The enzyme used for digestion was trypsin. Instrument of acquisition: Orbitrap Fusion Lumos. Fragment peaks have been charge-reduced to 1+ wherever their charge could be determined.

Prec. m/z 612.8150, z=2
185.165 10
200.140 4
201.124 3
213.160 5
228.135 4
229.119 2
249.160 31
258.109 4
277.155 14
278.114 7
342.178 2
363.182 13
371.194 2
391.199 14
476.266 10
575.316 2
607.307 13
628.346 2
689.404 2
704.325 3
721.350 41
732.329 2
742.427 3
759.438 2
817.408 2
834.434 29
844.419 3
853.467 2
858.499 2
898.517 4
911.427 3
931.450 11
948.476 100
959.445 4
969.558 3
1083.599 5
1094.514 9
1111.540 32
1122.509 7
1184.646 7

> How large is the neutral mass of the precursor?
1223.615 Da, found by subtracting 1.00728 from the m/z and multiplying the difference by 2.

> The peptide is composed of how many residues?
A total of 10 residues.

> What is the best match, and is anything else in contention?
IYNLNMIGMR, probability 99%

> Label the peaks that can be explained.
200.140  int NL-CO
228.135  int NL
249.160  a2
277.155  b2
278.114  int YN
342.178  int NLN
363.182  y3
391.199  b3
476.266  y4
607.307  y5
704.325  y6-NH3
721.350  y6
817.408  y7-NH3
834.434  y7
931.450  y8-NH3
948.476  y8
1094.514  y9-NH3
1111.540  y9